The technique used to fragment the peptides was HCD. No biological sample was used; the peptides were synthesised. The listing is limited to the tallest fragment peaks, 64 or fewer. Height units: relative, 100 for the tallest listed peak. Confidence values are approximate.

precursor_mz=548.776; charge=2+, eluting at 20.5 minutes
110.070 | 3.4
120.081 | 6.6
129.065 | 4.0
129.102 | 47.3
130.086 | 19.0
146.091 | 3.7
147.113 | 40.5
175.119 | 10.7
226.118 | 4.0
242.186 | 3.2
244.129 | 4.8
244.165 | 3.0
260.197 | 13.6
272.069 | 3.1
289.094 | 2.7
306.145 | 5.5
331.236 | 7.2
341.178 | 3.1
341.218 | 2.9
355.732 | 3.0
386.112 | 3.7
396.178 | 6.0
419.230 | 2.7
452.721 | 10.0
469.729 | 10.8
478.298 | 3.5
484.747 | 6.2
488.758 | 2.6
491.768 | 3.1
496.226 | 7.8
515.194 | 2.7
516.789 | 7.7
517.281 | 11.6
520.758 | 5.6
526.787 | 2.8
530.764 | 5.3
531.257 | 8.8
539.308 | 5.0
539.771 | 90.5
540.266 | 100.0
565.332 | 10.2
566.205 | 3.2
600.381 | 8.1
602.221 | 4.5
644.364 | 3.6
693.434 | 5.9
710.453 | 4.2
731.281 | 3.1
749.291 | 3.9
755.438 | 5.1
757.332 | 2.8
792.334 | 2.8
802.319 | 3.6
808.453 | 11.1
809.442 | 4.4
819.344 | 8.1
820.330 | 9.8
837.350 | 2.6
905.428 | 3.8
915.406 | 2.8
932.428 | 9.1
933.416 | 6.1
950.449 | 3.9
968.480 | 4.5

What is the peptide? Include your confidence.
1. QC[Carbamidomethyl]DKSFALK (confidence 99%)

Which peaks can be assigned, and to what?
F immonium	120.081
y1-H2O	129.102
y1-NH3	130.086
y1	147.113
y2-H2O	242.186
internal DK	244.129
y2	260.197
b2-NH3	272.069
b2	289.094
internal SFA	306.145
y3	331.236
b3-H2O	386.112
internal SFAL	419.230
y4	478.298
y8^2+	484.747
b4-NH3	515.194
prec-H2O^2+	539.771
prec-NH3^2+	540.266
y5	565.332
b5-NH3	602.221
y6	693.434
b6-NH3	749.291
y7	808.453
b7-H2O	819.344
b7-NH3	820.330
b7	837.350
b8-H2O	932.428
b8-NH3	933.416
b8	950.449
y8	968.480

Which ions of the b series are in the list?
b2, b7 and b8.

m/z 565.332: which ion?
m/z 565.332 is y5: the last 5 residues (SFALK), charge 1+.

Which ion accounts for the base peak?
m/z: 540.266 | Ion: prec-NH3^2+ | Description: the whole peptide after loss of ammonia

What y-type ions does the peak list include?
y1, y2, y3, y4, y5, y6, y7 and y8.